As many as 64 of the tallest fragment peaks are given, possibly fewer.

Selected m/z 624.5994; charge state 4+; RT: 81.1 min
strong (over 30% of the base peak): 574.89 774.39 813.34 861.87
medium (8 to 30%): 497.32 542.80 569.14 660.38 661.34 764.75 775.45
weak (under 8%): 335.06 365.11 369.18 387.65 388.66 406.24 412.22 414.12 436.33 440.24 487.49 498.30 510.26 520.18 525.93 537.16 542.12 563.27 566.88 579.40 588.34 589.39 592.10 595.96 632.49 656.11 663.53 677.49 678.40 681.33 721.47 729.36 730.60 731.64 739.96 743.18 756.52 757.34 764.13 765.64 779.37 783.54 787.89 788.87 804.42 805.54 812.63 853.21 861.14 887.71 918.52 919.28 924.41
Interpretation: RVLAGYNPPPFAPKSGIKIQVNE, probability 90%
Bonds covered: 7 of 22
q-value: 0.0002
Source protein: Ubiquitin-activating enzyme E1 1 (ptr3, O94609)
Residues: 749-771
Measured neutral mass: 2494.368 Da
Residues the ladder does not order: R1-L3, P10-E23
Peaks accounted for: 574.89 is y16^3, 861.87 is y16^2, 813.34 is y15^2, 774.39 is b7, 660.38 is b6, 497.32 is b5, 764.75 is y14^2, 775.45 is b7+i, 661.34 is b6+i, 440.24 is b4, 498.30 is b5+i, 918.52 is y17^2, 369.18 is b3

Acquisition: Organism of origin: Schizosaccharomyces pombe OY26. The sample: strain: oy26; material: whole cell lysate; extract: in-gel digest with GluC. Proteins were subjected to digestion with Glu-C. Acquired on LTQ Orbitrap Elite with CID. MS2 resolution: low (0.5 m/z tolerance).